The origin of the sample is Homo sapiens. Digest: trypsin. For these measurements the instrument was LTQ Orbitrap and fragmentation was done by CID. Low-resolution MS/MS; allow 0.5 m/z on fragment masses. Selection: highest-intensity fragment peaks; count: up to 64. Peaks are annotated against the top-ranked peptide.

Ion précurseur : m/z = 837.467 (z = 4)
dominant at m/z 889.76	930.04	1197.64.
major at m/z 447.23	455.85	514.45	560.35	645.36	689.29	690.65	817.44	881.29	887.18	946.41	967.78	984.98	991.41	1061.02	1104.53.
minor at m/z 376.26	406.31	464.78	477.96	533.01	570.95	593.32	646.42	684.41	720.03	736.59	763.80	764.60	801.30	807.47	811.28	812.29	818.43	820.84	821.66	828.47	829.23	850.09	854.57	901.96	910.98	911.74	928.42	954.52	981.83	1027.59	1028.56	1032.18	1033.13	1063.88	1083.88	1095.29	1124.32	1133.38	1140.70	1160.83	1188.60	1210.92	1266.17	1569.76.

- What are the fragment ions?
  y1 at 376.26; y2 at 447.23; y3 at 560.35; y4 at 689.29; y5 at 817.44; y6 at 954.52; y6++ at 477.96; y13++ at 889.76; y13+++ at 593.32; y14++ at 946.41; y15++ at 981.83; y16++ at 1032.18; y17++ at 1061.02; y18++ at 1104.53; y18+++ at 736.59; y19++ at 1160.83; b4 at 645.36; b7 at 928.42; b8 at 1027.59; b8++ at 514.45; b9 at 1140.70; b9++ at 570.95; b14 at 1569.76; b16++ at 910.98; b17++ at 984.98; b18++ at 1033.13; b19++ at 1083.88; b20++ at 1133.38; b21++ at 1197.64; b22++ at 1266.17; b24+++ at 930.04; b25+++ at 967.78; b26+++ at 991.41; b13-H2O++ at 720.03; b16-H2O++ at 901.96; b20-H2O++ at 1124.32; b21-NH3++ or b21-H2O++ at 1188.60; b4 isotope at 646.42; y5 isotope at 818.43; b8 isotope at 1028.56

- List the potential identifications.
  [+229.1629]-SLSQPSVVLSGTAIHNFPTVQHQELAK[+229.1629]
Estimated confidence: confident

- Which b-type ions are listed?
  b4, b7, b8, b9, b14, b16, b17, b18, b19, b20, b21, b22, b24, b25 and b26.

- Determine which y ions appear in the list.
  y1, y2, y3, y4, y5, y6, y13, y14, y15, y16, y17, y18 and y19.